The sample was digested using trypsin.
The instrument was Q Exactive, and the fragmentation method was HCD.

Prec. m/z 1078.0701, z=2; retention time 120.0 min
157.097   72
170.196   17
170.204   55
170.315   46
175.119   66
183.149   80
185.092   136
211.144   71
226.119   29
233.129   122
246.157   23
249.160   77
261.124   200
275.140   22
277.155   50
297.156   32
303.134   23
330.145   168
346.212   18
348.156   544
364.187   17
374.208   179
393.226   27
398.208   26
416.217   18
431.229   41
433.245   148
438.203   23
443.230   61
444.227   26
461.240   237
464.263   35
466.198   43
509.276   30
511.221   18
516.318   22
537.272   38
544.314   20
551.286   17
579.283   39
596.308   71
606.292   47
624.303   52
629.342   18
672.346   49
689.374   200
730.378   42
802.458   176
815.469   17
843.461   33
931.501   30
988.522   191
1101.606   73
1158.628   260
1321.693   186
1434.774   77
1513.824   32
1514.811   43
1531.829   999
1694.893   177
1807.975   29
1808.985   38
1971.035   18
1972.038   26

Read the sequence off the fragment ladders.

The 2+ precursor ion, m/z 1078.0701, has neutral mass 2154.126 Da.

y ladder as read from the C-terminus, with water plus a proton (19.018) as the base:
y1 175.119: +156.101 = R
y2 246.157: +71.038 = A
y3 393.226: +147.069 = F
y4 464.263: +71.037 = A
y6 689.374: +225.111 = a gap that fits P + Q (order open)
y7 802.458: +113.084 = L/I
y8 931.501: +129.043 = E
y9 988.522: +57.021 = G
y10 1101.606: +113.084 = L/I
y11 1158.628: +57.022 = G
y12 1321.693: +163.065 = Y
y13 1434.774: +113.081 = L/I
y14 1531.829: +97.055 = P
y15 1694.893: +163.064 = Y
y16 1807.975: +113.082 = L/I
y17 1971.035: +163.060 = Y
Intact peptide (MH+) less the final y ion: 184.10 = a gap that fits P + S (order open)

Series: b; read from: N-terminus; start: a proton (1.007):
b2 185.092: +184.085 = a gap that fits P + S (order open)
b3 348.156: +163.064 = Y
b4 461.240: +113.084 = L/I
b5 624.303: +163.063 = Y

These singly charged ions give only part of the sequence: [184.085]YLYPLYGLGEL[225.111]AFAR. Mass does not tell L from I, so L stands for either.

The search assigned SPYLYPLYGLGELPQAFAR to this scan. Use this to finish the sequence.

Gap 184.085 -> SP (184.085)
Gap 225.111 -> PQ (225.111)
Calculated mass 2154.115 Da; observed 2154.126 Da.

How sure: 0.99
Annotation: 157.10 (a2), 175.12 (y1), 183.15 (int PL-CO), 185.09 (b2), 211.14 (int PL), 226.12 (int PQ), 233.13 (int PY-CO), 246.16 (y2), 249.16 (int YL-CO), 261.12 (int PY), 277.16 (int YL), 297.16 (int PQA), 330.15 (b3-H2O), 348.16 (b3), 374.21 (int PYL), 393.23 (y3), 431.23 (int PLYG), 433.25 (a4), 443.23 (b4-H2O), 444.23 (int PQAF), 461.24 (b4), 464.26 (y4), 537.27 (int PYLY), 544.31 (int PLYGL), 596.31 (a5), 606.29 (b5-H2O), 624.30 (b5), 672.35 (y6-NH3), 689.37 (y6), 802.46 (y7), 931.50 (y8), 988.52 (y9), 1101.61 (y10), 1158.63 (y11), 1321.69 (y12), 1434.77 (y13), 1513.82 (y14-H2O), 1514.81 (y14-NH3), 1531.83 (y14), 1694.89 (y15), 1807.98 (y16), 1808.99 (y16 13C), 1971.04 (y17), 1972.04 (y17 13C)